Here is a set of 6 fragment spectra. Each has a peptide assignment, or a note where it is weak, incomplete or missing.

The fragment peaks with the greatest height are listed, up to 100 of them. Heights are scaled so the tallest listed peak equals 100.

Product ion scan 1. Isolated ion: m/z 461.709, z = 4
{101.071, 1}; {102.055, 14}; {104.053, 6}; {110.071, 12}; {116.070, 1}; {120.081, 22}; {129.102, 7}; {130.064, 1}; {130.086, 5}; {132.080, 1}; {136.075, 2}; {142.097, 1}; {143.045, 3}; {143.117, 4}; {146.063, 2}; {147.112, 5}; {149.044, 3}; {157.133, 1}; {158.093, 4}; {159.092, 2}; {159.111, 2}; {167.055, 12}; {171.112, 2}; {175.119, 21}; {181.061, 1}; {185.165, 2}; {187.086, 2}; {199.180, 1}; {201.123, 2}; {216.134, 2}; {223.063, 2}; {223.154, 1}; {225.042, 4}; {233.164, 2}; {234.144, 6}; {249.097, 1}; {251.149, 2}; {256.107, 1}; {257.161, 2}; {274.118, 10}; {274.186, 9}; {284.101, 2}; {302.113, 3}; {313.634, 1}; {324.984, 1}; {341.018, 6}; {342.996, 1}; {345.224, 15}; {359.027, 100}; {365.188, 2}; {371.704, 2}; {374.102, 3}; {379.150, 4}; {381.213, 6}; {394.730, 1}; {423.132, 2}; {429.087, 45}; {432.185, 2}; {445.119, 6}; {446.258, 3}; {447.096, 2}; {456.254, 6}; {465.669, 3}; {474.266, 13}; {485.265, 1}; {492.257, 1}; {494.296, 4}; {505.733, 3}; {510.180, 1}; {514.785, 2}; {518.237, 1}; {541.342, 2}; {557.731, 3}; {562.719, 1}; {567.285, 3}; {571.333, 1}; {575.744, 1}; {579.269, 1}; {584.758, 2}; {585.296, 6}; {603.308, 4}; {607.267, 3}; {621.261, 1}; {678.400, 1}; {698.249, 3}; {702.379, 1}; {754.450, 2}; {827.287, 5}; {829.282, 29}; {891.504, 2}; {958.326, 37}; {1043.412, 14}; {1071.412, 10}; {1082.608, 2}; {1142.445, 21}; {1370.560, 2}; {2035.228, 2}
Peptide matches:
1. MSVNPFDEIAVEEAVR with a calcium ion in place of two protons (+37.947 Da); the site is not settled - 90%
Annotation: 175.12 (y1) | 274.19 (y2) | 345.22 (y3) | 474.27 (y4) | 603.31 (y5) | 702.38 (y6) | 584.76 (y10 2+) | 432.19 (b4) | 829.28 (b7) | 958.33 (b8) | 1071.41 (b9) | 1142.45 (b10) | 1370.56 (b12) | 158.09 (y1-NH3) | 257.16 (y2-NH3) | 456.25 (y4-H2O) | 585.30 (y5-H2O) | 1043.41 (a9) | 102.06 (E immonium) | 104.05 (M immonium) | 120.08 (F immonium)

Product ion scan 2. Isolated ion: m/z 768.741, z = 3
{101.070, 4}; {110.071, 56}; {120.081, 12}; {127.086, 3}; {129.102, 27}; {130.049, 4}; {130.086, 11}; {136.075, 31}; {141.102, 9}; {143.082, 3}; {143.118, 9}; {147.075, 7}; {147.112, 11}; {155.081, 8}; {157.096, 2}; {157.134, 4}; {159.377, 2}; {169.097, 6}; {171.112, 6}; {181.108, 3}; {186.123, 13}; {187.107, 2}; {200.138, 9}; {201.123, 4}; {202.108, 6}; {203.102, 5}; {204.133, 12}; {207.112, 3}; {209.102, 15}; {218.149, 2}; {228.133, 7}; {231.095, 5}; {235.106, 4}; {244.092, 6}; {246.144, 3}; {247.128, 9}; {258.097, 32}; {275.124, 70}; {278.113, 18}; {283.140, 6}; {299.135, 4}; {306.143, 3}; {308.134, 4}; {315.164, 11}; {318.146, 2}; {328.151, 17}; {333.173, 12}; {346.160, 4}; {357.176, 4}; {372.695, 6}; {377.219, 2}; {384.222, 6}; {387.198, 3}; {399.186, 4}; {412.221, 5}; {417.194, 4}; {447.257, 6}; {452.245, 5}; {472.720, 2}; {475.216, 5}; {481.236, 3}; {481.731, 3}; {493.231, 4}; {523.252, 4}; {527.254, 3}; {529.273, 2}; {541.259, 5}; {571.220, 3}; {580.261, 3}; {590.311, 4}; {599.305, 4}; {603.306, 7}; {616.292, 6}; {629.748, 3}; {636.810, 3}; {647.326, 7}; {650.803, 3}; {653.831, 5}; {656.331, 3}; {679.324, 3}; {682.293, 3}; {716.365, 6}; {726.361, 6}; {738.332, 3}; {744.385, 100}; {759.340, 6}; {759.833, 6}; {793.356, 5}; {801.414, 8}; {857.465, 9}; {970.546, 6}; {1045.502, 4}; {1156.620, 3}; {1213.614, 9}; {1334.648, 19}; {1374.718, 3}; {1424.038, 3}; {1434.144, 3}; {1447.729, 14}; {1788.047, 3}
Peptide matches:
1. HHAAYVNK[+57.0215]LNELLPGSGLEGK - 75%
2. another sequence or form - 25%
Annotation: 147.11 (y1) | 204.13 (y2) | 333.17 (y3) | 590.31 (y6) | 647.33 (y7) | 744.39 (y8) | 372.70 (y8 2+) | 857.47 (y9) | 970.55 (y10) | 1213.61 (y12) | 275.12 (b2) | 346.16 (b3) | 417.19 (b4) | 209.10 (b4 2+) | 580.26 (b5) | 679.32 (b6) | 793.36 (b7) | 603.31 (b10 2+) | 1334.65 (b11) | 1447.73 (b12) | 129.10 (y1-H2O) | 130.09 (y1-NH3) | 186.12 (y2-H2O) | 187.11 (y2-NH3) | 315.16 (y3-H2O) | 726.36 (y8-H2O) | 328.15 (b3-H2O) | 399.19 (b4-H2O) | 481.24 (b8-NH3 2+) | 247.13 (a2) | 127.09 (int(PG-CO)) | 143.08 (int(AA)) | 143.12 (int(GL-CO)) | 155.08 (int(PG)) | 171.11 (int(GL)) | 200.14 (int(LN-CO)) | 207.11 (int(AY-CO)) | 228.13 (int(LN)) | 235.11 (int(AY)) | 244.09 (int(NE)) | 299.14 (int(PGSG)) | 306.14 (int(AAY)) | 357.18 (int(LNE)) | 541.26 (int(PGSGLE)) | 110.07 (H immonium) | 136.08 (Y immonium)

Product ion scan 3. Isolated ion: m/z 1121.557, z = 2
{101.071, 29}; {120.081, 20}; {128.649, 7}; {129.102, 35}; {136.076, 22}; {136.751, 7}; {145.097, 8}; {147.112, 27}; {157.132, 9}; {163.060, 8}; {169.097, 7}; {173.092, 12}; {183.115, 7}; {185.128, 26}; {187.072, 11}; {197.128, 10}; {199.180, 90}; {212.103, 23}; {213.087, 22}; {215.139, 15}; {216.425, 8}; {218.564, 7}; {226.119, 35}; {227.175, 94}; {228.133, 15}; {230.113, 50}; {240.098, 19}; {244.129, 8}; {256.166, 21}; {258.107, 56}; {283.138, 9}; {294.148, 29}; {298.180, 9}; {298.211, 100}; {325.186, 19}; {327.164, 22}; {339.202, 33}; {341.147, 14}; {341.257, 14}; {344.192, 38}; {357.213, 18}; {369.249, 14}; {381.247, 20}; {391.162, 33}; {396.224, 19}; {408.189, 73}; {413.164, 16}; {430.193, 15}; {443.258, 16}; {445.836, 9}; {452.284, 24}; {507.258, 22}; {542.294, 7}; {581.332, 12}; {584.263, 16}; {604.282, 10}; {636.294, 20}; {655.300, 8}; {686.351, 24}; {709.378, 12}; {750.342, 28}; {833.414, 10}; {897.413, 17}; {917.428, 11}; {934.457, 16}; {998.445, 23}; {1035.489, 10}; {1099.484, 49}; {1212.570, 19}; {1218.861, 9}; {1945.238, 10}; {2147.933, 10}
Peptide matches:
1. LLAATQETAMLTTFNEVNM[+15.9949]K - 99%
Formula: C96H160N24O33S2
Theoretical neutral mass: 2241.1021 Da
Residues the ladder does not order: T5-T12
Annotation: 147.11 (y1) | 294.15 (y2) | 408.19 (y3) | 507.26 (y4) | 636.29 (y5) | 750.34 (y6) | 897.41 (y7) | 998.45 (y8) | 227.18 (b2) | 298.21 (b3) | 369.25 (b4) | 129.10 (y1-H2O) | 344.19 (y3-CH4SO) | 391.16 (y3-NH3) | 443.26 (y4-CH4SO) | 833.41 (y7-CH4SO) | 934.46 (y8-CH4SO) | 452.28 (b5-H2O) | 581.33 (b6-NH3) | 709.38 (b7-H2O) | 199.18 (a2) | 145.10 (int(AT-CO)) | 157.13 (int(LA-CO)) | 173.09 (int(AT)) | 185.13 (int(LA)) | 197.13 (int(LT-H2O)) | 212.10 (int(TQ-H2O)) | 215.14 (int(LT)) | 226.12 (int(AAT-H2O)) | 230.11 (int(TQ)) | 240.10 (int(QE-H2O)) | 244.13 (int(AAT)) | 256.17 (int(LAA)) | 258.11 (int(QE)) | 357.21 (int(LAAT)) | 430.19 (int(ATQE)) | 101.07 (Q immonium) | 120.08 (F immonium)

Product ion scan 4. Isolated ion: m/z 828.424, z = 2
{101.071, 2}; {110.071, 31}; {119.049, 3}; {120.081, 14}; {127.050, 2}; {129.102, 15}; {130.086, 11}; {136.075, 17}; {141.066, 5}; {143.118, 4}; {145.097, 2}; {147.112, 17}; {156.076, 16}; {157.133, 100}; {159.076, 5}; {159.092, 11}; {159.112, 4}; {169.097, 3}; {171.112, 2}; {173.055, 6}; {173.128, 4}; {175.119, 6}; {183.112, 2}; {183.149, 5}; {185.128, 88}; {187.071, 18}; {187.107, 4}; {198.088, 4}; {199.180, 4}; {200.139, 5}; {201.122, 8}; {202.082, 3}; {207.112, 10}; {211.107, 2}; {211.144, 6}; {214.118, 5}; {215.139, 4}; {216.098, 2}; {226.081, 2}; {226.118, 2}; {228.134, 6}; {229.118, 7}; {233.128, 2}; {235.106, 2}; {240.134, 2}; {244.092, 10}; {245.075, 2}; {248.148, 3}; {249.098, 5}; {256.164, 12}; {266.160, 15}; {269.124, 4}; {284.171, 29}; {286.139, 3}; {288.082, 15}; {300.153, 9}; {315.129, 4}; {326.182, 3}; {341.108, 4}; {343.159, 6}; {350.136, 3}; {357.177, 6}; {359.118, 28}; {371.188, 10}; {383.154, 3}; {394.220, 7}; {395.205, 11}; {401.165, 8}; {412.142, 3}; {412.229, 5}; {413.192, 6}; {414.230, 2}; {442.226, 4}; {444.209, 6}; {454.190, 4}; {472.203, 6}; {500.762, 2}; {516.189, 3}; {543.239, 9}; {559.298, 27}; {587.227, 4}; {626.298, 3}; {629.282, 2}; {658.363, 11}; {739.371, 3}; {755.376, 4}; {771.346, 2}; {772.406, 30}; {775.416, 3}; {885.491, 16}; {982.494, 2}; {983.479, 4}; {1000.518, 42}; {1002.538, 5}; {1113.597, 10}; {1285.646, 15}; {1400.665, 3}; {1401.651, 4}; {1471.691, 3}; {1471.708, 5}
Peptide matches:
1. ALADGDIDINVFQHK - 99%
Formula: C73H114N20O24
Theoretical neutral mass: 1654.8315 Da
Residues the ladder does not order: A1-L2, G5-D6
Annotation: 147.11 (y1) | 284.17 (y2) | 412.23 (y3) | 559.30 (y4) | 658.36 (y5) | 772.41 (y6) | 885.49 (y7) | 1000.52 (y8) | 500.76 (y8 2+) | 1113.60 (y9) | 1285.65 (y11) | 1400.67 (y12) | 1471.71 (y13) | 185.13 (b2) | 256.16 (b3) | 371.19 (b4) | 543.24 (b6) | 771.35 (b8) | 755.38 (b14 2+) | 129.10 (y1-H2O) | 130.09 (y1-NH3) | 266.16 (y2-H2O) | 394.22 (y3-H2O) | 395.21 (y3-NH3) | 983.48 (y8-NH3) | 157.13 (a2) | 159.08 (int(AD-CO)) | 173.06 (int(DG)) | 187.07 (int(AD)) | 200.14 (int(IN-CO)) | 201.12 (int(DI-CO)) | 214.12 (int(NV)) | 228.13 (int(IN)) | 229.12 (int(DI)) | 244.09 (int(ADG)) | 286.14 (int(GDI)) | 288.08 (int(DGD)) | 300.15 (int(LAD)) | 343.16 (int(DIN)) | 357.18 (int(LADG)) | 359.12 (int(ADGD)) | 401.17 (int(DGDI)) | 413.19 (int(FQH)) | 442.23 (int(DINV)) | 101.07 (Q immonium) | 110.07 (H immonium) | 120.08 (F immonium)

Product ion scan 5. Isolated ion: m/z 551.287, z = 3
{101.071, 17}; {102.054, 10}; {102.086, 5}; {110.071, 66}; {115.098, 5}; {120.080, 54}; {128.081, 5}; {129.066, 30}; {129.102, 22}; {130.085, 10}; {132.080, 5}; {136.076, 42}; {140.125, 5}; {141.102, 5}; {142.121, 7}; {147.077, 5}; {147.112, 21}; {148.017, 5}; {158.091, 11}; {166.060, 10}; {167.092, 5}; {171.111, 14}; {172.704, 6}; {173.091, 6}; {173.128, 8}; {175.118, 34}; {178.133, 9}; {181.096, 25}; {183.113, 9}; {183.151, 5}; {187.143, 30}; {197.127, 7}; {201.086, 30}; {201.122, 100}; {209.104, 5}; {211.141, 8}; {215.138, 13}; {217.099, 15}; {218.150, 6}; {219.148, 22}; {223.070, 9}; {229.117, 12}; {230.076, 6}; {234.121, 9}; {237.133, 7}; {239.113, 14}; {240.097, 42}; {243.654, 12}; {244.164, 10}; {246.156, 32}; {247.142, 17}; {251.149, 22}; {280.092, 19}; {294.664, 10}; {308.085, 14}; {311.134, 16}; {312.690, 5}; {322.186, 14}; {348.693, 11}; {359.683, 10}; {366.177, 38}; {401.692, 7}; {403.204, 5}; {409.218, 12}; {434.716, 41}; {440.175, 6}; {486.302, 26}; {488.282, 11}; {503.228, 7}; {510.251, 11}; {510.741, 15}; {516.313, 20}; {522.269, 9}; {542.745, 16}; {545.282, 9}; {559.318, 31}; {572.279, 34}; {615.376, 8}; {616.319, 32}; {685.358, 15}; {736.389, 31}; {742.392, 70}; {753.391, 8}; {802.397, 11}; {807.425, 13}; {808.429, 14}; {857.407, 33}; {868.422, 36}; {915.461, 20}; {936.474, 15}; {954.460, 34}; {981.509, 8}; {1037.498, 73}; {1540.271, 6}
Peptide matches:
1. QQAELTIN[+0.9840]GHAIEAR - 85%
2. another sequence or form - 15%
Formula: C69H114N22O25
Theoretical neutral mass: 1650.8325 Da
Residues the ladder does not order: Q1-T6, I12-E13
Annotation: 175.12 (y1) | 246.16 (y2) | 488.28 (y4) | 559.32 (y5) | 348.69 (y6 2+) | 753.39 (y7) | 868.42 (y8) | 434.72 (y8 2+) | 981.51 (y9) | 158.09 (y1-NH3) | 239.11 (b2-H2O) | 240.10 (b2-NH3) | 311.13 (b3-NH3) | 440.18 (b4-NH3) | 101.07 (a1) | 545.28 (precursor-H2O 3+) | 322.19 (int(HAI)) | 102.05 (E immonium) | 110.07 (H immonium)

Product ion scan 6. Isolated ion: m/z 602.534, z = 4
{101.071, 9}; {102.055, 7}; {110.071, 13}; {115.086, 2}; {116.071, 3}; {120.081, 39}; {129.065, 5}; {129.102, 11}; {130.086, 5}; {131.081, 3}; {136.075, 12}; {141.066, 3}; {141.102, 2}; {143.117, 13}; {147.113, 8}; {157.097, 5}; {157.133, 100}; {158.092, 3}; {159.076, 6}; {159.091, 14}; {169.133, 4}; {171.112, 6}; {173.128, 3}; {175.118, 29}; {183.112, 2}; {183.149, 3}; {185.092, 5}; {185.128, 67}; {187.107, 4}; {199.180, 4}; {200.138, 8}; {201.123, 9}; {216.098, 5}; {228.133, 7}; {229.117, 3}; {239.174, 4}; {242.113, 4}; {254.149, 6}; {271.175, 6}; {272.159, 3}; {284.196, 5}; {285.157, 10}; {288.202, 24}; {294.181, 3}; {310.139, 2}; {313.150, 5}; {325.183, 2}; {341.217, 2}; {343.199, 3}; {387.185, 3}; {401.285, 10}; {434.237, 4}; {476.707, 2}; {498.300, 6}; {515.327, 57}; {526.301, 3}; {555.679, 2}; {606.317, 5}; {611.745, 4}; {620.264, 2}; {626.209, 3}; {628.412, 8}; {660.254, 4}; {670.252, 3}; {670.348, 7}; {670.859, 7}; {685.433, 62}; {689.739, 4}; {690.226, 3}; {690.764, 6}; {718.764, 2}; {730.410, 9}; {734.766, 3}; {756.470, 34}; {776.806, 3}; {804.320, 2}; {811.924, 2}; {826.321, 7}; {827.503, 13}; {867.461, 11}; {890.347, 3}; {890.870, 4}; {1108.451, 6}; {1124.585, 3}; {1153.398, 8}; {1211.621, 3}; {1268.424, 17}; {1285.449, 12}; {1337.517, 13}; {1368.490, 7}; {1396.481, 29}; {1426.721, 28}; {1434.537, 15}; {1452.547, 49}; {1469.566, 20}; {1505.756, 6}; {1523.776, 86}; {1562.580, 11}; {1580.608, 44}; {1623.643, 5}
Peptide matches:
1. AISALDNVNGDNDDQAAGINILR + a calcium ion in place of two protons (+37.947 Da) (site open) - 90%
Annotation: 175.12 (y1) | 288.20 (y2) | 401.29 (y3) | 515.33 (y4) | 628.41 (y5) | 685.43 (y6) | 756.47 (y7) | 827.50 (y8) | 185.13 (b2) | 272.16 (b3) | 343.20 (b4) | 1108.45 (b11) | 1337.52 (b13) | 1452.55 (b14) | 1580.61 (b15) | 158.09 (y1-NH3) | 271.18 (y2-NH3) | 498.30 (y4-NH3) | 254.15 (b3-H2O) | 325.18 (b4-H2O) | 1434.54 (b14-H2O) | 157.13 (a2) | 129.07 (int(AG)) | 131.08 (int(SA-CO)) | 141.07 (int(SA-H2O)) | 143.12 (int(GI-CO)) | 159.08 (int(SA)) | 171.11 (int(GI)) | 173.13 (int(IS-CO)) | 183.11 (int(IS-H2O)) | 200.14 (int(IN-CO)) | 201.12 (int(IS)) | 228.13 (int(IN)) | 285.16 (int(GIN)) | 341.22 (int(INI)) | 101.07 (Q immonium)

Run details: For digestion, trypsin was used. Spectra from Q Exactive. Fragments with a clear isotope pattern were recalculated as singly charged ions.